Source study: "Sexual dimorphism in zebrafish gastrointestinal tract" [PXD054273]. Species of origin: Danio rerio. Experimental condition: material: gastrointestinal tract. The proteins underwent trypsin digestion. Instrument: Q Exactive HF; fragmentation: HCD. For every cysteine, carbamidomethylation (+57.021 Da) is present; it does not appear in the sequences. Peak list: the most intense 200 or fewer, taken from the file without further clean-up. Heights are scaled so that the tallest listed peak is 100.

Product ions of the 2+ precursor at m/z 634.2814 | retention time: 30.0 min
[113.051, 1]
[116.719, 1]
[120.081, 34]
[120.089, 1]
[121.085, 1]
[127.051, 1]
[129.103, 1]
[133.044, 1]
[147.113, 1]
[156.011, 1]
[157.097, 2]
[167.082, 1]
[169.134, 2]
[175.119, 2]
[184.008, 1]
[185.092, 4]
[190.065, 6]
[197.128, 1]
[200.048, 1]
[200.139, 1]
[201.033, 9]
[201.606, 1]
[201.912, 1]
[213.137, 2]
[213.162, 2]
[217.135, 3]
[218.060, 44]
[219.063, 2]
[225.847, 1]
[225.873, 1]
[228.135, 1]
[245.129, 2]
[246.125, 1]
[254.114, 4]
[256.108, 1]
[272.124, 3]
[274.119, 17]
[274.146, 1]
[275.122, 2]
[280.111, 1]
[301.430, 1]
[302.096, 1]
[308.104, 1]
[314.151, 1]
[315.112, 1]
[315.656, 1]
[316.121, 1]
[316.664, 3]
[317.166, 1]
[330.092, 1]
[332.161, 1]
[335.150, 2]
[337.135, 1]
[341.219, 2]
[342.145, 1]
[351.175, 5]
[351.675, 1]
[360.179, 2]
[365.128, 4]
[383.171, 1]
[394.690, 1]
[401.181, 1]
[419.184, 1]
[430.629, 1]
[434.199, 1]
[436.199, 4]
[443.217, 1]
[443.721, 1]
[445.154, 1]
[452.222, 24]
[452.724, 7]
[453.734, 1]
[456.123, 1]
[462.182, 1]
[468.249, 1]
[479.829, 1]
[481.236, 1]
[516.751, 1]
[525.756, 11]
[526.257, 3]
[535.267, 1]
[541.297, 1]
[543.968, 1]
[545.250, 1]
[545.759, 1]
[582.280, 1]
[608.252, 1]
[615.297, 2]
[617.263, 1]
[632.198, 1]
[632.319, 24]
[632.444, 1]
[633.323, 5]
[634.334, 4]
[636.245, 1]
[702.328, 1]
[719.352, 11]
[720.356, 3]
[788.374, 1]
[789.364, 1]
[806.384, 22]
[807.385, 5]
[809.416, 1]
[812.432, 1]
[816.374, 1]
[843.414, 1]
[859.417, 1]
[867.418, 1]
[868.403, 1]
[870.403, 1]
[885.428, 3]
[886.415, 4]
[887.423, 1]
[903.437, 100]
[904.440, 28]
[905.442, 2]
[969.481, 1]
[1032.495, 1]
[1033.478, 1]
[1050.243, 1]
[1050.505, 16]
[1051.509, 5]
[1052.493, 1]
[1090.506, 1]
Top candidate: GCFPSSPVTCR
Probability: 0.99
Modifications: only the fixed ones
Molecular formula: C52H82N16O17S2
Matched intensity: 86%
Cleavages seen: 9 of 10
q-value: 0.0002
Organism: Danio rerio
Residues whose order the peaks leave open: G1-C2
Fragment ions:
y8 903.437
b2 218.060
imm F 120.081
y8 isotope 904.440
y5 632.319
y8^2 452.222
y7 806.384
y9 1050.505
y6 719.352
y9^2 525.756
y8^2 isotope 452.724
a2 190.065
y7 isotope 807.385
y9 isotope 1051.509
y6-H2O^2 351.175
y5 isotope 633.323
b3 365.128
y3 436.199
int PS 185.092
y8-NH3 886.415
int PSS-H2O 254.114
y9^2 isotope 526.257
y6 isotope 720.356
y8-H2O 885.428
int PSS 272.124
int FP-CO 217.135
y5^2 316.664
int FP 245.129
y1 175.119
b2 isotope 219.063
int PS-CO 157.097
int PV-CO 169.134
y2 335.150
y8 2nd isotope 905.442
y6^2 360.179
y5-NH3 615.297
y4 535.267
imm F isotope 121.085
int FPS 332.161
int PS-H2O 167.082
y7-H2O 788.374
y6-H2O^2 isotope 351.675
int PV 197.128
y8-H2O^2 443.217
y9-H2O^2 516.751
int CF-CO 280.111
b4 462.182
int PSSPV 468.249
y9-NH3 1033.478
y9-H2O 1032.495
y7-NH3 789.364
a6 608.252
b6 636.245
y6-NH3 702.328
y7-H2O^2 394.690
y8-NH3 isotope 887.423
a3 337.135
int FPS-H2O 314.151
y5^2 isotope 317.166
y8-H2O^2 isotope 443.721
imm C(cam) 133.044
int CF 308.104
b2-H2O 200.048